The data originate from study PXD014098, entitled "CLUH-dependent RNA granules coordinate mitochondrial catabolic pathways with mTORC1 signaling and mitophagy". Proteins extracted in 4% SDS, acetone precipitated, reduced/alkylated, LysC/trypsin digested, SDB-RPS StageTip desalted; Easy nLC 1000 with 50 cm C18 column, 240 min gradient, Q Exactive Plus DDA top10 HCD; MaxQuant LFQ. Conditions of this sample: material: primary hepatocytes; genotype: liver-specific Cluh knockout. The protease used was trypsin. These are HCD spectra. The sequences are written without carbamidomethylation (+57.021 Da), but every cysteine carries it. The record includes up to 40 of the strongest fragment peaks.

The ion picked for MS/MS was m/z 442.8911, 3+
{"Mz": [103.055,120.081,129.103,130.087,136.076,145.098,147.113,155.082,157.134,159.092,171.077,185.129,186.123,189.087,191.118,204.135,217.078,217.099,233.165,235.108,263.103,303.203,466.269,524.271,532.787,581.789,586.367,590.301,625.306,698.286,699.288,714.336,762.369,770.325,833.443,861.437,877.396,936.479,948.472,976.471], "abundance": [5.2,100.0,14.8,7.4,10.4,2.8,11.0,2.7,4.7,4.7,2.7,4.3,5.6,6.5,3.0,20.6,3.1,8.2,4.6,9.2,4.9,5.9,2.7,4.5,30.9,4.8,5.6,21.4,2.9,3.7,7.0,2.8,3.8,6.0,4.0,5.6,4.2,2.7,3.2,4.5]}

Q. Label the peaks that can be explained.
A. y1 = 147.113; y2 = 204.135; y3 = 303.203; y4 = 466.269; y8^2 = 532.787; y9^2 = 590.301; b2 = 263.103; y1-18 = 129.103; y1-17 = 130.087; y2-18 = 186.123; y8-17^2 = 524.271; y9-17^2 = 581.789; a2 = 235.108; imm F = 120.081; imm Y = 136.076; imm W = 159.092

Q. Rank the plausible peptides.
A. FDWRQQYVGK
Probability correct: 99%

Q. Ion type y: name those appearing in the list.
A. y1, y2, y3, y4, y8 and y9.

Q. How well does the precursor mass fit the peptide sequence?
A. The expected m/z is 442.8912, making the error -0.1 ppm.

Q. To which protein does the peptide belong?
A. ER membrane protein complex subunit 1 (Emc1, Q8C7X2), residues 31 to 40.

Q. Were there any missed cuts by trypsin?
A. The number of missed sites is 1: after R4.